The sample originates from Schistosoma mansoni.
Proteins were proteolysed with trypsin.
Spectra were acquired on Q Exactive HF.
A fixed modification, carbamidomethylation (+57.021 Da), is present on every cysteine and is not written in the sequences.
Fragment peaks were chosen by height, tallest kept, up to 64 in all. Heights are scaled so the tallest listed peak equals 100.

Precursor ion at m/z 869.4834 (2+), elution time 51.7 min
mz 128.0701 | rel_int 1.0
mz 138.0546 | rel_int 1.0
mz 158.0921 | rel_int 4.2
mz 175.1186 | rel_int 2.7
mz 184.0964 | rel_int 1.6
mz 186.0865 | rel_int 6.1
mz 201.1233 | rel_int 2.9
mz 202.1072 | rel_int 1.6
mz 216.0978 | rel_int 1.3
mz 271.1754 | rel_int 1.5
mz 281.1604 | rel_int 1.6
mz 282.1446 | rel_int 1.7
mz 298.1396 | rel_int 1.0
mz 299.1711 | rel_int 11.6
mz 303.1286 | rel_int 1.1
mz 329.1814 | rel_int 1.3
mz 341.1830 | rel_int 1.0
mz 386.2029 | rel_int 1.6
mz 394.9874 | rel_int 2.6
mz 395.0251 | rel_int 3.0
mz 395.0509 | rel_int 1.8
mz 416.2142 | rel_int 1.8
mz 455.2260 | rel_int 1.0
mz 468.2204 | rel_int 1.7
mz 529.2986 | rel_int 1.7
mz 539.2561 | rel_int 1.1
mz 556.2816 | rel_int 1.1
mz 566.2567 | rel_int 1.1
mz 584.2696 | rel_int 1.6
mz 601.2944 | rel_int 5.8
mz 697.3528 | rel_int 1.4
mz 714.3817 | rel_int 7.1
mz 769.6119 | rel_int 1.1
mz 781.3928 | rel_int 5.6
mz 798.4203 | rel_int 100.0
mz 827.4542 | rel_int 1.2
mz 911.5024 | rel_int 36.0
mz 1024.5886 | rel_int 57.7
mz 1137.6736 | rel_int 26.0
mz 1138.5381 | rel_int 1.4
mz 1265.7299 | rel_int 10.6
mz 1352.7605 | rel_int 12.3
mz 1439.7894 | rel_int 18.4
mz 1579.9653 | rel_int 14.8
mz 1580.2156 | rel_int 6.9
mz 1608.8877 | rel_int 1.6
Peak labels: y1 +R at 175.1186, y7 at 798.4203, y8 +I at 911.5024, y9 +I at 1024.5886, y10 +I at 1137.6736, y11 +Q at 1265.7299, y12 +S at 1352.7605, y13 +S at 1439.7894, b2 +NA at 186.0865, b3 +L at 299.1711, b4 +S at 386.2029, b6 +SQ at 601.2944, b7 +I at 714.3817, b8 +I at 827.4542, y5-NH3 at 556.2816, y7-NH3 at 781.3928, b3-H2O at 281.1604, b3-NH3 at 282.1446, b5-H2O at 455.2260, b6-NH3 at 584.2696, b7-NH3 at 697.3528, a2 at 158.0921, a3 at 271.1754, LS internal at 201.1233, SQ internal at 216.0978, SSQ internal at 303.1286, SQI internal at 329.1814, LSSQ internal at 416.2142, PQNQ internal at 468.2204
First choice: NALSSQIIIPQNQVGR
Posterior probability: 99%
PTMs: none; Chemical formula: C74H128N24O24; Mass error: -0.6 ppm; Backbone bonds with an ion: 9 of 15; Protein: Rab GDP dissociation inhibitor (G4VC25); Organism: Schistosoma mansoni